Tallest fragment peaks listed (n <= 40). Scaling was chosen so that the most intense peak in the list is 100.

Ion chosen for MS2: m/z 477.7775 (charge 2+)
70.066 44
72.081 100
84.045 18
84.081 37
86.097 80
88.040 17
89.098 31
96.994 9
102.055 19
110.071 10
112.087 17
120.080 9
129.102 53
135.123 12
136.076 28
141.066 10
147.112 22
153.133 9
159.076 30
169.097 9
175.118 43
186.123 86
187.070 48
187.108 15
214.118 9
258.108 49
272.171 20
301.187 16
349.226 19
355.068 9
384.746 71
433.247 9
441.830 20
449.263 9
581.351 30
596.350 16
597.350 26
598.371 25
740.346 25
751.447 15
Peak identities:
70.066 → Imm-P
72.081 → Imm-V
84.045 → Imm-E-H2O
102.055 → Imm-E
112.087 → Imm-R-NH3
159.076 → a2
175.118 → y1
187.070 → b2
258.108 → b3
272.171 → y2
349.226 → y6++
384.746 → y7++
449.263 → y8++
581.351 → y5-NH3
598.371 → y5
751.447 → y7-NH3
Suggested sequence: GEAVAVRPR (near certain, 99%)
Modifications: none | Formula: C40H71N15O12 | Monoisotopic mass: 953.5407 Da | Share of listed intensity explained: 50% | Backbone bonds with an ion: 6 of 8 | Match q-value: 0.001 | Observed mass: 953.540 Da | Order not shown by the fragments: A5-R7

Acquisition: The sample is from Mus musculus. Experimental condition: medium: heavy lysine (13C6-lysine) diet. The peptides result from digestion with trypsin. Spectra were recorded on Q Exactive using HCD fragmentation.